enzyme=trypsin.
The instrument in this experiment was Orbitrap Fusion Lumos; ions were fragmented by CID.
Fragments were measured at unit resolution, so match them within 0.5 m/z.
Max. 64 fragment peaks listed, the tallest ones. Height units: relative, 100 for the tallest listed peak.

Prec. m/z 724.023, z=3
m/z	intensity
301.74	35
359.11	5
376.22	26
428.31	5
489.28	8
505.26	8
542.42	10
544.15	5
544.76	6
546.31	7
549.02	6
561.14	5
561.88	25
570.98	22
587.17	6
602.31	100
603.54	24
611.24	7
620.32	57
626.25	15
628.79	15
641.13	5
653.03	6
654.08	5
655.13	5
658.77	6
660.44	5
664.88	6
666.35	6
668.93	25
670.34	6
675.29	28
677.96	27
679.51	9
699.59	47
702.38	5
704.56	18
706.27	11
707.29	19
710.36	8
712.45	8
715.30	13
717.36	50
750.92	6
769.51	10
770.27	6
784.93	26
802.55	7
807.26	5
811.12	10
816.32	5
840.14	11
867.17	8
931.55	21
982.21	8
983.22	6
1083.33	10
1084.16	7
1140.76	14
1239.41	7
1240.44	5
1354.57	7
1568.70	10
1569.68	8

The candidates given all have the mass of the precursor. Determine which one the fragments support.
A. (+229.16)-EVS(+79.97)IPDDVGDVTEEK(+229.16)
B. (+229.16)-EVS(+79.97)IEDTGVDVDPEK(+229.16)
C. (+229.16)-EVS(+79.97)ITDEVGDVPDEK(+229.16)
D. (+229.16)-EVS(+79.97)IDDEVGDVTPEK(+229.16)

Candidate B, (+229.16)-EVS(+79.97)IEDTGVDVDPEK(+229.16). Ion matches (b and y): 4 for A, 16 for B, 12 for C and 7 for D.

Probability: 98%
Fragment matches: 376.22 y1, 505.26 y2, 602.31 y3, 301.74 y3(2+), 717.36 y4, 816.32 y5, 931.55 y6, 544.76 y8(2+), 1083.33 b7, 542.42 b7(2+), 570.98 b8(2+), 1239.41 b9, 620.32 b9(2+), 1354.57 b10, 677.96 b10(2+), 1568.70 b12, 784.93 b12(2+), 769.51 b5-H3PO4, 561.88 b8-H2O(2+), 611.24 b9-H2O(2+), 628.79 b10-H3PO4(2+), 668.93 b10-H2O(2+), 710.36 a4, 1084.16 b7 iso1, 1240.44 b9 iso1, 1569.68 b12 iso1